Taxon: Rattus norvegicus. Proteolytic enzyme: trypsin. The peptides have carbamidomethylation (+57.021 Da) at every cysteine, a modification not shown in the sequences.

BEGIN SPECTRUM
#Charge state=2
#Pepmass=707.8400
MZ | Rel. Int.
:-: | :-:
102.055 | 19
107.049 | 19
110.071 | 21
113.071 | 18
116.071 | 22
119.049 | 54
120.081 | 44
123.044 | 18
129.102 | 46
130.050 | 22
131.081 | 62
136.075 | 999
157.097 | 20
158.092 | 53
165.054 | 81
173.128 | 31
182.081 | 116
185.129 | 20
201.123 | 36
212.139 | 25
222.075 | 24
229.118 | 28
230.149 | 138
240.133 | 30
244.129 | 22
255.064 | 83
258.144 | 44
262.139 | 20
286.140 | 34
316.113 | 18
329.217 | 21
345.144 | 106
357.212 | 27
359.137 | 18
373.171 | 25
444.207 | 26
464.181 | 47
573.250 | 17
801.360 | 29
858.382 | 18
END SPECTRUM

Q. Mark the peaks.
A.
m/z 102.055: imm(E)
m/z 129.102: GV-CO internal
m/z 136.075: imm(Y)
m/z 157.097: GV internal
m/z 173.128: a2
m/z 182.081: y1
m/z 201.123: b2
m/z 229.118: VE internal
m/z 230.149: a3
m/z 240.133: b3-H2O
m/z 244.129: SGV internal
m/z 258.144: b3
m/z 286.140: GVE internal
m/z 316.113: AED internal
m/z 329.217: a4
m/z 345.144: y2
m/z 357.212: b4
m/z 373.171: SGVE internal
m/z 444.207: y3
m/z 801.360: b8
m/z 858.382: y7

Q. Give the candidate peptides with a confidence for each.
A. {"ISGVEAEDLGVYY": "near certain, 99%"}

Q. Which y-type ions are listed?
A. y1, y2, y3 and y7.